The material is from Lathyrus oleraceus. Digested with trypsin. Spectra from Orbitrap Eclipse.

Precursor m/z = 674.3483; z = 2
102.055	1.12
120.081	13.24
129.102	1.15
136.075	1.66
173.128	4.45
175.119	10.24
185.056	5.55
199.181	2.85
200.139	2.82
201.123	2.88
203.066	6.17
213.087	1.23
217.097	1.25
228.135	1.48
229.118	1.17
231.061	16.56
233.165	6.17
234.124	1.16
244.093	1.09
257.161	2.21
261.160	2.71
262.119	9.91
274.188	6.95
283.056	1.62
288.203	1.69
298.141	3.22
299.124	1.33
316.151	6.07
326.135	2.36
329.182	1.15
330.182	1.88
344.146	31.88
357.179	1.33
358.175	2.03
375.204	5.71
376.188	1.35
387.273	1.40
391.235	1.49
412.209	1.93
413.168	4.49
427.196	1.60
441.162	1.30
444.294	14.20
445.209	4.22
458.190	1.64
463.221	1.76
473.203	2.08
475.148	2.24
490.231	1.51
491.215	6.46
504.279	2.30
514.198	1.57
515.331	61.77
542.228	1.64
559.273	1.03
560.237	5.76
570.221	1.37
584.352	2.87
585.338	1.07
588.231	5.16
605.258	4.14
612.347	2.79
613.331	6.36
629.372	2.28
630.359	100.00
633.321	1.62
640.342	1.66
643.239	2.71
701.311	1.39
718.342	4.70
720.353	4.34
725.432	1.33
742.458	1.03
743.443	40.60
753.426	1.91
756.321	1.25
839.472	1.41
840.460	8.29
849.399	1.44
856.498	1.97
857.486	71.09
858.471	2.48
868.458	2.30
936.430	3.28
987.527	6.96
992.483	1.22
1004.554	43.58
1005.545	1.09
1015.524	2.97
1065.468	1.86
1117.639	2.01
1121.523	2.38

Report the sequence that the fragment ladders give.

The neutral mass calculated from the precursor m/z 674.3483 and charge 2+ is 1346.682 Da.

Here is the y series, read from the C-terminus and starting from water plus a proton (19.018):
y1 175.119: +156.101 = R
y2 274.188: +99.069 = V
y3 387.273: +113.085 = L/I
y4 444.294: +57.021 = G
y5 515.331: +71.037 = A
y6 630.359: +115.028 = maybe D
y7 743.443: +113.084 = L/I
y8 857.486: +114.043 = N
y9 1004.554: +147.068 = F
y10 1117.639: +113.085 = L/I
MH+ - last y ion: 230.05 = maybe D + D

b ions, from the N-terminus, starting at a proton (1.007):
b2 231.061: +230.054 = maybe D + D
b3 344.146: +113.085 = L/I
b4 491.215: +147.069 = F
b5 605.258: +114.043 = N
b6 718.342: +113.084 = L/I

What the steps support is [gap 230.054]LFNL[gap 115.028]AGLVR; they leave the rest open. Read L as L or I.

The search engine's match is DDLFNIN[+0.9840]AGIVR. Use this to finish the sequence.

230.054 = DD (calculated 230.054)
115.028 = N[+0.9840] (calculated 115.027)
The whole peptide comes to 1346.683 Da, against 1346.682 measured.

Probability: 0.99
Labelled peaks:
F immonium	120.081
y1	175.119
int. NI-CO	200.139
int. DL-CO	201.123
a2	203.066
int. NI	228.135
int. DL	229.118
b2	231.061
int. LF-CO	233.165
int. FN-CO	234.124
int. N[+0.9840]AG	244.093
y2-NH3	257.161
int. LF	261.160
int. FN	262.119
y2	274.188
a3	316.151
b3-H2O	326.135
b3	344.146
int. IN[+0.9840]AG	357.179
int. LFN	375.204
int. DLF	376.188
y3	387.273
y4	444.294
a4	463.221
b4-H2O	473.203
int. DLFN	490.231
b4	491.215
y5	515.331
b5-NH3	588.231
b5	605.258
y6-NH3	613.331
y6	630.359
b6-NH3	701.311
b6	718.342
y7	743.443
y8-NH3	840.460
y8	857.486
y9-NH3	987.527
y9	1004.554
y10	1117.639